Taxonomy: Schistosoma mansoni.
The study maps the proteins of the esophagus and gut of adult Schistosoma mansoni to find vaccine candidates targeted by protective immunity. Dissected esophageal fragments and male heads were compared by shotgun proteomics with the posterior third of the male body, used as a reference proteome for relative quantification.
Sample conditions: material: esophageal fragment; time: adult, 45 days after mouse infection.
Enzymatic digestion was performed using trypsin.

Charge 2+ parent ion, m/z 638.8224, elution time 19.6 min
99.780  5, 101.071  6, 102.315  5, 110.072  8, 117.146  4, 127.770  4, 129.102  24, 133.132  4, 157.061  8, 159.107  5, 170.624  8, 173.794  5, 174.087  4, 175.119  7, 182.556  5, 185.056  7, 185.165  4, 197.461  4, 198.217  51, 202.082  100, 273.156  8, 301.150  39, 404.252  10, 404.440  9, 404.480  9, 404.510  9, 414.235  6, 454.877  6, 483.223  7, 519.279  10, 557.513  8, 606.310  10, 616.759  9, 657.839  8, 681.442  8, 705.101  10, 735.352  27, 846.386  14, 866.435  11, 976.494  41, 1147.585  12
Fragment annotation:
ion	m/z
Q immonium	101.071
y1-H2O	129.102
a2	174.087
b2-NH3	185.056
b2	202.082
a3	273.156
b3	301.150
y3	404.252
b4	414.235
y4	519.279
y5	606.310
y6	735.352
y7-NH3	846.386
y8	976.494
First choice: SNVLQESDKEK - very strong
Chemical formula: C52H89N15O22
Theoretical neutral mass: 1275.6307 Da
Precursor error: -0.3 ppm
Protein: Hepatopoietin-A (A0A3Q0KP79)
Protein positions: 609-619